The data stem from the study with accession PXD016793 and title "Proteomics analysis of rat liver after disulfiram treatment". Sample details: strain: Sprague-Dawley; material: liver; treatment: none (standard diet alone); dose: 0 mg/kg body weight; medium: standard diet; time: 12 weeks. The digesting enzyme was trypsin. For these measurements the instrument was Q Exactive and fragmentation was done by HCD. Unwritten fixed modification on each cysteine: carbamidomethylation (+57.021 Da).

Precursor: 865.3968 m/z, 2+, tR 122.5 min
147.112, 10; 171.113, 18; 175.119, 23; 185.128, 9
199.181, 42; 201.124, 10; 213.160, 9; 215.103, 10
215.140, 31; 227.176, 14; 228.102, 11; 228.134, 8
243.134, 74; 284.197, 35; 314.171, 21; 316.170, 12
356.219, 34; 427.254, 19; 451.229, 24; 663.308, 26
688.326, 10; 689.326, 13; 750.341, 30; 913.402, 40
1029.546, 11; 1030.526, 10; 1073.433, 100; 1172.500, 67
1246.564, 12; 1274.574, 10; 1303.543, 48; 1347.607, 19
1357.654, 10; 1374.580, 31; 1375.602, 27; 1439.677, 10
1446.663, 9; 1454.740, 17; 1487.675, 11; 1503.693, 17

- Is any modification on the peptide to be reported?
  Yes, the peptide is modified: deamidation on Q2.

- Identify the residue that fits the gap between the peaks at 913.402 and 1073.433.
  Measured gap 160.031 versus residue mass 160.031: a match to cysteine (C) with carbamidomethylation.

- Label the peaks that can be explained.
  y(1) = 175.12, LA internal = 185.13, a(2) = 215.14, b(2) = 243.13, Q(deam)LA internal = 314.17, LAM internal = 316.17, b(3) = 356.22, b(4) = 427.25, y(3) = 451.23, y(5) = 663.31, y(6) = 750.34, y(7) = 913.40, y(8) = 1073.43, y(9) = 1172.50, y(10) = 1303.54, y(11) = 1374.58, y(12) = 1487.68

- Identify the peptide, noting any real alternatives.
  LQ(deam)LAMVCYSPDFER (0.98)

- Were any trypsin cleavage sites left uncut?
  None present.

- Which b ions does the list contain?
  b2, b3 and b4.

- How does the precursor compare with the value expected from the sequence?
  Theory gives m/z 865.3998; the error is then -3.5 ppm.